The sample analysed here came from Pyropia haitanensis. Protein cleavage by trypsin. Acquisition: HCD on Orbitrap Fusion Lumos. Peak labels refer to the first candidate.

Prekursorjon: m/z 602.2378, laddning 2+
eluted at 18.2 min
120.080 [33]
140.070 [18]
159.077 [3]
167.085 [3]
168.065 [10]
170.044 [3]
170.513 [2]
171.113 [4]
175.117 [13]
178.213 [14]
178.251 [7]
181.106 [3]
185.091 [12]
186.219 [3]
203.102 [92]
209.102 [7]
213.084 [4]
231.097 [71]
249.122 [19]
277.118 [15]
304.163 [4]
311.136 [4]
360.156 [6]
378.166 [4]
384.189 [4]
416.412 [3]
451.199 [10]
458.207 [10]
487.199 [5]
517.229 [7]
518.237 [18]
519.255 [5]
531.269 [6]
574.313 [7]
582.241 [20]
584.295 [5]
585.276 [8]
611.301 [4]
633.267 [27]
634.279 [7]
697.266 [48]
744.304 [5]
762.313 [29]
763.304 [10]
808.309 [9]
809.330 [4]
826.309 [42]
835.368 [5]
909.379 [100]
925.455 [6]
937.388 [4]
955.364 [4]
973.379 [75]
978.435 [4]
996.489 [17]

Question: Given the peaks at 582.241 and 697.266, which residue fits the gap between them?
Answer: It works out to 115.025, which fits aspartate (D) (residue mass 115.027).

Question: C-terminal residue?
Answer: R = arginine.

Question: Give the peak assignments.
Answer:
175.117,y1 +R
304.163,y2 +E
451.199,y3 +M(ox)
582.241,y4 +M
697.266,y5 +D
826.309,y6 +E
973.379,y7 +F
487.199,y7++
231.097,b2 +TE
378.166,b3 +F
518.237,y4-CH4SO
633.267,y5-CH4SO
762.313,y6-CH4SO
808.309,y6-H2O
909.379,y7-CH4SO
955.364,y7-H2O
213.084,b2-H2O
360.156,b3-H2O
203.102,a2
249.122,int EF-CO
277.118,int EF
120.080,Imm-F

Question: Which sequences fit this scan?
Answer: TEFEDMM(ox)ER (0.95)

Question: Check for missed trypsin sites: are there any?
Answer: Missed cleavages: none.

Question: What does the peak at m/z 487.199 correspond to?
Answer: Identity of m/z 487.199: y7++ - the last 7 residues (FEDMMER), charge 2+.

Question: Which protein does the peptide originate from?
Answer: Uncharacterized protein (I4F81_010213, A0ACC3CD10, Pyropia yezoensis), residues 251 to 259.